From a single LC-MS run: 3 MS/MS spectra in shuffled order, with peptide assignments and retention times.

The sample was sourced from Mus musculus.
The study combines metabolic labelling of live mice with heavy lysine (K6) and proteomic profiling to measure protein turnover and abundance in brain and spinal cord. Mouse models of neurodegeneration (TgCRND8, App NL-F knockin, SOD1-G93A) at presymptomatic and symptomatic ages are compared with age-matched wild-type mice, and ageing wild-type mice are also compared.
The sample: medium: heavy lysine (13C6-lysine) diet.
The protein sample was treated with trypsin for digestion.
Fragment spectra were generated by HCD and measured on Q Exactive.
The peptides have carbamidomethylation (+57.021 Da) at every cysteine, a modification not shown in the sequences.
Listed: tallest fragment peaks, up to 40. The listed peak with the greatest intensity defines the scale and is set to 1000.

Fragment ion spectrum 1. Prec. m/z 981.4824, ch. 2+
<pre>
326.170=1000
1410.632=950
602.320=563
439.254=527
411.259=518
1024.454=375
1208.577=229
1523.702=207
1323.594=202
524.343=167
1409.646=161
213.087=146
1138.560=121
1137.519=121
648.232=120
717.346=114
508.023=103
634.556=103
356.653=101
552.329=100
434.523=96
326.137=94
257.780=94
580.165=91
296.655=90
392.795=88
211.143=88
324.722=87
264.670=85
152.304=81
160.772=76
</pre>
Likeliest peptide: LPDLISDALFCN[Deamidated]GQIER, almost certain, 99%
Annotated peaks: 211.143 -> b2, 213.087 -> internal PD, 326.170 -> b3, 411.259 -> a4, 439.254 -> b4, 524.343 -> a5, 552.329 -> b5, 602.320 -> y5, 717.346 -> y6, 1024.454 -> y8, 1137.519 -> y9, 1208.577 -> y10, 1323.594 -> y11, 1410.632 -> y12, 1523.702 -> y13
Elution time: 60.1 minutes

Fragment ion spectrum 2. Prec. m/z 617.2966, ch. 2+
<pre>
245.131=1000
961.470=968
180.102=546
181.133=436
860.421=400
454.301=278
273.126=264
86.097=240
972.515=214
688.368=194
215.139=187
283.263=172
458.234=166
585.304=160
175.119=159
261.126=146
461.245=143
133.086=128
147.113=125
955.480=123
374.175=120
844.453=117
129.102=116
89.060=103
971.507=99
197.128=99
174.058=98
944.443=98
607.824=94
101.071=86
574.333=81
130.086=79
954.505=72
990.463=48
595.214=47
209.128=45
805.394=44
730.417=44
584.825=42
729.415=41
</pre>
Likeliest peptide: [Acetyl]-MVTGDNINTAR, highly likely, 85%; alternatively something else, less likely, 15%
Annotated peaks: 86.097 -> imm(L/I), 174.058 -> b1, 175.119 -> y1, 245.131 -> a2, 273.126 -> b2, 374.175 -> b3, 461.245 -> y4, 574.333 -> y5, 688.368 -> y6, 860.421 -> y8, 944.443 -> y9-NH3, 961.470 -> y9
Elution time: 31.6 minutes

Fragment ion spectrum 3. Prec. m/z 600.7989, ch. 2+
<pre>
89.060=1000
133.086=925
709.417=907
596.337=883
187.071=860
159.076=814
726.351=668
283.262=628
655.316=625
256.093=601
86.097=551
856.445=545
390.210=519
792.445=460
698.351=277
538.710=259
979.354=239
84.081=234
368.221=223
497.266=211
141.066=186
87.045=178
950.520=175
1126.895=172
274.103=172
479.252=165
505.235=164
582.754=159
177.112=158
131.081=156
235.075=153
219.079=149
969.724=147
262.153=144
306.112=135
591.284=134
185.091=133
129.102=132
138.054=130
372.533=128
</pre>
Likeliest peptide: GESAM[Oxidation]LVENTK[Label:13C(6)], almost certain, 99%
Annotated peaks: 86.097 -> imm(L/I), 159.076 -> a2, 187.071 -> b2, 219.079 -> internal AM[Oxidation], 256.093 -> b3-H2O, 274.103 -> b3, 306.112 -> internal SAM[Oxidation], 368.221 -> y3, 479.252 -> y4-H2O, 497.266 -> y4, 596.337 -> y5, 709.417 -> y6, 856.445 -> y7, 950.520 -> y9-CH4SO
Elution time: 30.3 minutes